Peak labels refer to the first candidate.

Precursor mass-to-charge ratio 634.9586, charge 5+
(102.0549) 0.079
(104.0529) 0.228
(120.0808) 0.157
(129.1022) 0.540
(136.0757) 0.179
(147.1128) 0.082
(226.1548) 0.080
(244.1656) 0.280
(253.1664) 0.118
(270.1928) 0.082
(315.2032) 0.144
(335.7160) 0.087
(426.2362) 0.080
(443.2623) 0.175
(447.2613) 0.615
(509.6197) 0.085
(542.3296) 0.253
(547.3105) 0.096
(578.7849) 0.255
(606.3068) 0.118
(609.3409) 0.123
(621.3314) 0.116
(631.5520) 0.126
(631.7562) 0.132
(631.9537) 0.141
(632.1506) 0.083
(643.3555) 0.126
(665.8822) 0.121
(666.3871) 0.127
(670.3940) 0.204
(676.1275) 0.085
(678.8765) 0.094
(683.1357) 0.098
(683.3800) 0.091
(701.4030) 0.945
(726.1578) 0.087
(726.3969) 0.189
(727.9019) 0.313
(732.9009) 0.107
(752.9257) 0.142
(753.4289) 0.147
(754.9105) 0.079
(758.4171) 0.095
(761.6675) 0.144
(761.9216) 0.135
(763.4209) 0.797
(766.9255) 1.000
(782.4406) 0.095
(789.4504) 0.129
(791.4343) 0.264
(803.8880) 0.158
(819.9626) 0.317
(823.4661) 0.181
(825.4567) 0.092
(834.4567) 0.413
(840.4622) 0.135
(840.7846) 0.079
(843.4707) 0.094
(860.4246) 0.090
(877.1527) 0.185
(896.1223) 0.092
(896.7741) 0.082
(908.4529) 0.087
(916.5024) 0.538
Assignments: immonium E (102.0549), immonium M (104.0529), immonium F (120.0808), y1-H2O (129.1022), immonium Y (136.0757), y1 (147.1128), y2-H2O (226.1548), y2 (244.1656), b2-NH3 (253.1664), b2 (270.1928), y3 (315.2032), y6 2+ (335.7160), y4-NH3 (426.2362), y4 (443.2623), y12 3+ (447.2613), y5 (542.3296), b10 2+ (609.3409), prec-NH3 5+ (631.5520), prec-NH3 5+ 13C (631.7562), prec-NH3 5+ 13C2 (631.9537), prec-NH3 5+ 13C3 (632.1506), b5 (643.3555), b11 2+ (665.8822), b11 2+ 13C (666.3871), y12 2+ (670.3940), b12 2+ (701.4030), y13 2+ (727.9019), y14-NH3 2+ (754.9105), b20 3+ (758.4171), y14 2+ (763.4209), b13 2+ (766.9255), y7-NH3 (782.4406), b21 3+ (791.4343), y15 2+ (819.9626), b14 2+ (823.4661), b22 3+ (834.4567), y23 3+ (843.4707), b7-NH3 (860.4246), b23 3+ (877.1527), b16 2+ (916.5024)
Top candidate: IRPEFYAARLLAMLADDRLGVEKVQAPK [very strong]
Mods: none
Chemical formula: C143H236N40O39S
Protein: Arginine--tRNA ligase (argS, B2UPU8)
Position in protein: 89-116
Taxon: Akkermansia muciniphila
Precursor neutral mass: 3169.757 Da
Residues the ladder does not order: I1-R2, P3-F5, Y6-L10, D17-G20

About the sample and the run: The sample was obtained from Akkermansia muciniphila ATCC BAA-835. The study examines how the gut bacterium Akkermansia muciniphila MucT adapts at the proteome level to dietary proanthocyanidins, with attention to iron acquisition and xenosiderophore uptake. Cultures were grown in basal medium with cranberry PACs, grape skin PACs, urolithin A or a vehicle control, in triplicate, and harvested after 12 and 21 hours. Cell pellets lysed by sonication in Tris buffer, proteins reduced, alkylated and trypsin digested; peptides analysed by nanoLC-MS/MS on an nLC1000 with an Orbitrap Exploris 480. Experimental condition: strain: MucT (ATCC BAA-835); material: cells; medium: basal medium; treatment: vehicle control; time: 12 h. Digestion enzyme: trypsin. MS2 spectra: HCD, acquired on Orbitrap Exploris 480.